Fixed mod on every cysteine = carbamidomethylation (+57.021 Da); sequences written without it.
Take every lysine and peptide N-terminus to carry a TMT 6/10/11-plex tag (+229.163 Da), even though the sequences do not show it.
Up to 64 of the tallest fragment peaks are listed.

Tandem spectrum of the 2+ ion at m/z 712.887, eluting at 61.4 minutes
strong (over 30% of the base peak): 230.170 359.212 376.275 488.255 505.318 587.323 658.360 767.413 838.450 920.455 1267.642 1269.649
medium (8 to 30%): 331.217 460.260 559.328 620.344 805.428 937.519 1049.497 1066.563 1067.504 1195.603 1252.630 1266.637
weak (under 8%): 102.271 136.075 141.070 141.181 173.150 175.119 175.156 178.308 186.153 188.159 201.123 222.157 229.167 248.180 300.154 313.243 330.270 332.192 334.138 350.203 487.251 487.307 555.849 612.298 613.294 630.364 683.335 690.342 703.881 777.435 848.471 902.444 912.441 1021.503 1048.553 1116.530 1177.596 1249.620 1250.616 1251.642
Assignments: y1 = 376.275; y2 = 505.318; y3 = 620.344; y4 = 767.413; y5 = 838.450; y6 = 937.519; y7 = 1066.563; b1 = 359.212; b2 = 488.255; b3 = 587.323; b4 = 658.360; b5 = 805.428; b6 = 920.455; b7 = 1049.497; y2-H2O = 487.307; y7-H2O = 1048.553; b6-H2O = 902.444; a1 = 331.217; a2 = 460.260; a3 = 559.328; a4 = 630.364; a5 = 777.435; a7 = 1021.503; precursor-H2O++ = 703.881; int EVA = 300.154; int AFD = 334.138; whole tag = 230.170
Match: EEVAFDEK - 99%
Modified residues: only the fixed ones; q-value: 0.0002; Protein: Protein disulfide-isomerase (P4hb, P09103); Location: 380-387; Observed mass: 1423.759 Da

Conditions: The analysed material came from Mus musculus. Sample conditions: material: jejunal tissue. Proteins were cut into peptides with trypsin. Data were collected with HCD fragmentation on Orbitrap Fusion Lumos.